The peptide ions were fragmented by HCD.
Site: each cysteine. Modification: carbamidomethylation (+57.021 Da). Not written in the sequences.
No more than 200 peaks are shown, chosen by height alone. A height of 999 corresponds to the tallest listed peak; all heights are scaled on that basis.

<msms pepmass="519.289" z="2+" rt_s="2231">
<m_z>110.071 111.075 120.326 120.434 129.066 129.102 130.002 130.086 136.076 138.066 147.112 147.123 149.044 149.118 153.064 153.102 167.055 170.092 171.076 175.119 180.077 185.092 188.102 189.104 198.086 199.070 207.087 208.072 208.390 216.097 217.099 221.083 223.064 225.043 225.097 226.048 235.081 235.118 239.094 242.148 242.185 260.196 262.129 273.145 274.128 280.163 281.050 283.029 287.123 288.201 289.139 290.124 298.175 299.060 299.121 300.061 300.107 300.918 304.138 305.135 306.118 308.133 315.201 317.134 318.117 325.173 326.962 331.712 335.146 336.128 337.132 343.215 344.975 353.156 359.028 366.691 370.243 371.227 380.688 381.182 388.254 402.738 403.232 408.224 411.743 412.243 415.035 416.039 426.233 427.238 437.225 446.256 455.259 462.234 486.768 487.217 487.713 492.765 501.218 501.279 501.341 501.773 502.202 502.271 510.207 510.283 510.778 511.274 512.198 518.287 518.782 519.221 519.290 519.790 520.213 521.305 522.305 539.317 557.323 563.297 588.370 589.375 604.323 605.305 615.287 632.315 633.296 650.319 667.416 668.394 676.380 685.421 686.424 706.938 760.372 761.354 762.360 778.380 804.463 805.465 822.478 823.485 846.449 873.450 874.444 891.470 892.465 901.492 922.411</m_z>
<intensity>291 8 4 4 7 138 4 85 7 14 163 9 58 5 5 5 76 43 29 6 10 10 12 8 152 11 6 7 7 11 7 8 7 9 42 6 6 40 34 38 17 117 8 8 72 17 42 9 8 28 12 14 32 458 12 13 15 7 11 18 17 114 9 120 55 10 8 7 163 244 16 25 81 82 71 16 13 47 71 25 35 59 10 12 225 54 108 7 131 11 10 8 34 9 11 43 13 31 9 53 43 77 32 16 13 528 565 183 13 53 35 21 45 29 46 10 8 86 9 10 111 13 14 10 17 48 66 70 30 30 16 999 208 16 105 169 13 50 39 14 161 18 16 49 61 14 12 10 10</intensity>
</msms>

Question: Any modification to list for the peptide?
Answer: No, there is none to report.

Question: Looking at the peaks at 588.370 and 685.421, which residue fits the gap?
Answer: A difference of 97.051 is observed; it matches proline (P), residue mass 97.053.

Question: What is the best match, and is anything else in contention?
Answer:
1) QSHPSLQLK (confident)

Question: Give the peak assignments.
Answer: imm(H) = 110.07, imm(H) M+1 = 111.08, y1-H2O = 129.10, y1-NH3 = 130.09, y1 = 147.11, internal-PS = 185.09, a2 = 188.10, b2-H2O = 198.09, b2-NH3 = 199.07, internal-SH-H2O = 207.09, b2 = 216.10, internal-SH = 225.10, internal-HP = 235.12, internal-LQ = 242.15, y2-H2O = 242.19, y2 = 260.20, internal-PSL-H2O = 280.16, internal-PSL = 298.18, b3-H2O = 335.15, b3-NH3 = 336.13, b3-NH3 M+1 = 337.13, y6++ = 343.22, b3 = 353.16, y3-H2O = 370.24, y3-NH3 = 371.23, b7-H2O++ = 380.69, b7-NH3++ = 381.18, y3 = 388.25, y7-H2O++ = 402.74, y7-NH3++ = 403.23, y7++ = 411.74, y7++ M+1 = 412.24, internal-PSLQ = 426.23, internal-PSLQ M+1 = 427.24, y8-H2O++ = 446.26, y8++ = 455.26, y4 = 501.34, precursor-H2O++ = 510.28, precursor-NH3++ = 510.78, precursor++ = 519.29, precursor++ M+1 = 519.79, internal-PSLQL = 539.32, y5 = 588.37, y5 M+1 = 589.38, b6-H2O = 632.32, b6-NH3 = 633.30, b6 = 650.32, y6-H2O = 667.42, y6-NH3 = 668.39, y6 = 685.42, y6 M+1 = 686.42, b7-H2O = 760.37, b7-NH3 = 761.35, b7-NH3 M+1 = 762.36, b7 = 778.38, y7-H2O = 804.46, y7-H2O M+1 = 805.47, y7 = 822.48, y7 M+1 = 823.49, b8-H2O = 873.45, b8-NH3 = 874.44, b8 = 891.47, b8 M+1 = 892.47

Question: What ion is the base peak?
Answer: The peak at m/z 685.421 comes from y6, that is, the last 6 residues (PSLQLK), charge 1+.

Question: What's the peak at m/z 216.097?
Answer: The peak at m/z 216.097 is assigned to b2, which represents the first 2 residues (QS), charge 1+.

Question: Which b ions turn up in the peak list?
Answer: b2, b3, b6, b7 and b8.

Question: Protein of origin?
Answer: Interleukin-37 (IL37, Q9NZH6), residues 128 to 136.